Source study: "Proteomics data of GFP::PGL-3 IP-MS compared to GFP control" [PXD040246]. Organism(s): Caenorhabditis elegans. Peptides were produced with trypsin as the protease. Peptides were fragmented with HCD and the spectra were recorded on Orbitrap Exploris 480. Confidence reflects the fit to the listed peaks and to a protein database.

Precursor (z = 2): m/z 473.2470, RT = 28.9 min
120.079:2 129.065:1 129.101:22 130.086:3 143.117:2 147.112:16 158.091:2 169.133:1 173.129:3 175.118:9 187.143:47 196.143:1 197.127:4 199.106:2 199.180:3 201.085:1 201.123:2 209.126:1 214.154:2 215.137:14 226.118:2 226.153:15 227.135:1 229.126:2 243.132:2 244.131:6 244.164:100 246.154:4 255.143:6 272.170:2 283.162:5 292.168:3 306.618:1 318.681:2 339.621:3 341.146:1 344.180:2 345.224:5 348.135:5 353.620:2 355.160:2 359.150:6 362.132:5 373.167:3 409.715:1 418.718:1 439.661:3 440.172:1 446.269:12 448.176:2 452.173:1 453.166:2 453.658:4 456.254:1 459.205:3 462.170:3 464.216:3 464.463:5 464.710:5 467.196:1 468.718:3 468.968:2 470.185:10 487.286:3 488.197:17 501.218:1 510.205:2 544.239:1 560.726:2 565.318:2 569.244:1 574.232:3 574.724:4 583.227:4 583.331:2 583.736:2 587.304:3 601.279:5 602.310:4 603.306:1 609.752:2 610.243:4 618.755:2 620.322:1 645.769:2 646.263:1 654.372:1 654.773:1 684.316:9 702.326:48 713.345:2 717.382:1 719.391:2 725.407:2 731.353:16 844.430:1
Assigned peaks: y1 +K 147.112 | y2 +P 244.164 | y4 +KD 487.286 | y5 +D 602.310 | y6 +E 731.353 | y7 +L 844.430 | b2 +TL 215.137 | b3 +E 344.180 | b4 +D 459.205 | b5 +K 587.304 | b6 +D 702.326 | y1-H2O 129.101 | y1-NH3 130.086 | y2-H2O 226.153 | y2-NH3 227.135 | y6-H2O 713.345 | b2-H2O 197.127 | b6-H2O 684.316 | a2 187.143 | internal-LE 243.132 | internal-EDK-H2O 355.160 | internal-EDK 373.167 | internal-EDKD 488.197
Ranked matches:
1. TLEDKDPK (confidence 99%)
Calculated monoisotopic mass: 944.4815 Da | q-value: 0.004 | Precursor neutral mass: 944.479 Da | Stretches of unproven order: none